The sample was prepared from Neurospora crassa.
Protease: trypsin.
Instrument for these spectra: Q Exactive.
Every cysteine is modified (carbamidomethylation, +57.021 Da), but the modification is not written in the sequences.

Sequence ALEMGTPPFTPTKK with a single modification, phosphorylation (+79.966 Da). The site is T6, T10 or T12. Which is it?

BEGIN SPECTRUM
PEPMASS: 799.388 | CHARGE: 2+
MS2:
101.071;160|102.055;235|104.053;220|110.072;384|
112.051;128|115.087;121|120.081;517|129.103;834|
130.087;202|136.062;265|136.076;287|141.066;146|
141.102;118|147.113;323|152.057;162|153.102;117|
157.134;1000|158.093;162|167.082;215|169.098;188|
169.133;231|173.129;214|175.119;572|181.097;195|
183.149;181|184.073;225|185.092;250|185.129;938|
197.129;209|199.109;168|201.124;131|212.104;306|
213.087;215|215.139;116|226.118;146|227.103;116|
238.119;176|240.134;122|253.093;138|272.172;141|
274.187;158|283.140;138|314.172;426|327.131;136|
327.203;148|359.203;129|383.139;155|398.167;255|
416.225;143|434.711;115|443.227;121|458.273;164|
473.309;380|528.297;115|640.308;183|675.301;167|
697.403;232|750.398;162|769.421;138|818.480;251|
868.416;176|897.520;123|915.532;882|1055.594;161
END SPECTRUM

On the basis of y8++ at 458.273, y7+ at 818.480 and y8+ at 915.532, the site that fits is T6, not T10. The modification must be on T6, not on T12, to fit y4+ at 473.309, y7+ at 818.480 and y8+ at 915.532. T6 bears the modification, and the peptide is ALEMGT(+79.97)PPFTPTKK.

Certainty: 0.99
Assignments: imm. E 102.055, imm. M 104.053, imm. F 120.081, y1-H2O+ 129.103, y1-NH3+ 130.087, y1+ 147.113, a2+ 157.134, b2+ 185.129, b3+ 314.172, internal-PTK 327.203, internal-PPFT 443.227, y8++ 458.273, y4+ 473.309, y10-H3PO4++ 528.297, precursor-H3PO4++ 750.398, y7+ 818.480, y8-H2O+ 897.520, y8+ 915.532, y10-H3PO4+ 1055.594